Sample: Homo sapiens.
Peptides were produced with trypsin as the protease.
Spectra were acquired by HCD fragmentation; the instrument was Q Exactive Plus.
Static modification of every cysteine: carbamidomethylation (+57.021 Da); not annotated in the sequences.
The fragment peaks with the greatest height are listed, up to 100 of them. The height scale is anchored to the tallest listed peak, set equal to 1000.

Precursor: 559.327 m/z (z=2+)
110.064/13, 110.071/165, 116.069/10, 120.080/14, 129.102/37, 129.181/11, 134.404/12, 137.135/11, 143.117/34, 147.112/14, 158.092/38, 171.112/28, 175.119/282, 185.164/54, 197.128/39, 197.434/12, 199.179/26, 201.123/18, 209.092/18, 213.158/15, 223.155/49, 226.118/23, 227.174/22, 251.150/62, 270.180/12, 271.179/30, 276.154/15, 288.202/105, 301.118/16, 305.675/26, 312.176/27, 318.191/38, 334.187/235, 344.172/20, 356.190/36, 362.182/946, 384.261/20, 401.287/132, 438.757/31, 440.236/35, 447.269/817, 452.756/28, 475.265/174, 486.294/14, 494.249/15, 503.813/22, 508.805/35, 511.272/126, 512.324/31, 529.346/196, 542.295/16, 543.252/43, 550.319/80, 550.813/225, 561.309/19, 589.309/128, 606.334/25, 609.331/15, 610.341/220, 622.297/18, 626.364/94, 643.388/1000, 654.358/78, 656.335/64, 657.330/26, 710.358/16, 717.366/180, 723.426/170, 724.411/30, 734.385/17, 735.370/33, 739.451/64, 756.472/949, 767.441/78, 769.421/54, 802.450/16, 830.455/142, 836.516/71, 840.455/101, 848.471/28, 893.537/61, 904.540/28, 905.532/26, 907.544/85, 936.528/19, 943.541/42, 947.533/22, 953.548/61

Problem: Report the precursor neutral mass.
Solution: Result 1116.639 Da; calc: (m/z − 1.00728) × 2.

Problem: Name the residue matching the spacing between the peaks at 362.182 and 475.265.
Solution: That is a gap of 113.083, so it matches leucine or isoleucine (L/I) (residue mass 113.084).

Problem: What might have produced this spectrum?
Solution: (pyro)-QLHLNQLIR
Reliability: almost certain

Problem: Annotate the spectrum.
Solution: 175.119 is y1, 288.202 is y2, 401.287 is y3, 529.346 is y4, 643.388 is y5, 756.472 is y6, 893.537 is y7, 447.269 is y7^2, 503.813 is y8^2, 362.182 is b3, 475.265 is b4, 589.309 is b5, 717.366 is b6, 830.455 is b7, 943.541 is b8, 158.092 is y1-NH3, 271.179 is y2-NH3, 384.261 is y3-NH3, 512.324 is y4-NH3, 626.364 is y5-NH3, 739.451 is y6-NH3, 438.757 is y7-NH3^2, 344.172 is b3-H2O, 197.128 is a2, 334.187 is a3, 550.319 is precursor-H2O^2, 550.813 is precursor-NH3^2, 199.179 is int. LI-CO, 223.155 is int. LH-CO, 227.174 is int. LI, 251.150 is int. LH, 356.190 is int. LNQ, 110.071 is immonium H

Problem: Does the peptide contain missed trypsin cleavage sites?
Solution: No, none.

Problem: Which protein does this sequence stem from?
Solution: DNA replication licensing factor MCM2 (MCM2, P49736), residues 299 to 307.

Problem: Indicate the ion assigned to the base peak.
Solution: The ion observed at m/z 643.388 is y5. It represents the last 5 residues (NQLIR), charge 1+.